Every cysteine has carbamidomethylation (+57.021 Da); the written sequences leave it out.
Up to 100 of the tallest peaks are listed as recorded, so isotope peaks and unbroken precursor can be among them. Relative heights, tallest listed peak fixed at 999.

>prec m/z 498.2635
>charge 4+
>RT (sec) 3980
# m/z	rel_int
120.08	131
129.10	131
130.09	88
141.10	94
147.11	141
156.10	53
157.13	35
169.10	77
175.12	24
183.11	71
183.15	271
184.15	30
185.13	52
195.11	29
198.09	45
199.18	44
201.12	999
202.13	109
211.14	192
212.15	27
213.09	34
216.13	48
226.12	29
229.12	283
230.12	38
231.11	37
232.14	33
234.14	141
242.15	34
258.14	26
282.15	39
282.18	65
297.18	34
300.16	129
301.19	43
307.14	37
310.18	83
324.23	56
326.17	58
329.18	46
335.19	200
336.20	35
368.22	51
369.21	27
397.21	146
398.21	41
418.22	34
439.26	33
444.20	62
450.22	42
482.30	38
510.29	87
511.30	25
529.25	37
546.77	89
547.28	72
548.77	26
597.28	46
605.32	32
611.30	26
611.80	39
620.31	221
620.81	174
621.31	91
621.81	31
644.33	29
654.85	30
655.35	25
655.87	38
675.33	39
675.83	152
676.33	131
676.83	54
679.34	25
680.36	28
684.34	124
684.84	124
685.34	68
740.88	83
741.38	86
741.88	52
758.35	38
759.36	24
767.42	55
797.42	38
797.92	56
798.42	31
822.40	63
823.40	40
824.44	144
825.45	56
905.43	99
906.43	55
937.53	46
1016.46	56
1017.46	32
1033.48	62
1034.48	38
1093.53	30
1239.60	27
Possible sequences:
#1 DLAPLLQFNRPQFDTSK (confidence 99%)
Precursor error: -3.6 ppm
Backbone bonds with an ion: 13 of 16
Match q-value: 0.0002
Species: Mycobacterium tuberculosis
Labelled peaks: 120.08 (imm(F)), 129.10 (y1-H2O), 130.09 (y1-NH3), 141.10 (internal AP-CO), 147.11 (y1), 157.13 (internal LA-CO), 169.10 (internal AP), 183.15 (internal PL-CO), 184.15 (internal PL-CO M+1), 185.13 (internal LA), 201.12 (a2), 202.13 (a2 M+1), 211.14 (internal PL), 212.15 (internal PL M+1), 216.13 (y2-H2O), 226.12 (internal PQ), 229.12 (b2), 230.12 (b2 M+1), 234.14 (y2), 242.15 (internal LQ), 282.15 (b3-H2O), 282.18 (internal LAP), 300.16 (b3), 324.23 (internal PLL), 335.19 (y3), 336.20 (y3 M+1), 369.21 (a4), 397.21 (b4), 398.21 (b4 M+1), 418.22 (internal FNR), 450.22 (y4), 482.30 (a5), 510.29 (b5), 511.30 (b5 M+1), 546.77 (y9++), 547.28 (y9++ M+1), 597.28 (y5), 611.30 (y10-H2O++), 611.80 (y10-H2O++ M+1), 620.31 (y10++), 620.81 (y10++ M+1), 621.31 (y10++ M+2), 621.81 (y10++ M+3), 675.33 (y11-H2O++), 675.83 (y11-NH3++), 676.33 (y11-NH3++ M+1), 676.83 (y11-NH3++ M+2), 684.34 (y11++), 684.84 (y11++ M+1), 685.34 (y11++ M+2), 740.88 (y12++), 741.38 (y12++ M+1), 741.88 (y12++ M+2), 797.42 (y13++), 797.92 (y13++ M+1), 798.42 (y13++ M+2), 822.40 (y7), 823.40 (y7 M+1)

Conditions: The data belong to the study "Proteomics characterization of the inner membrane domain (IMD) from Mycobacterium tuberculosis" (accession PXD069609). The biological material was derived from Mycobacterium tuberculosis TBR27. Membrane fractions pelleted, SDS-PAGE short run, in-gel trypsin digestion; nanoLC on C18 column, 150 min gradient, Q Exactive DDA, HCD. Digest: trypsin. The instrument in this experiment was Q Exactive.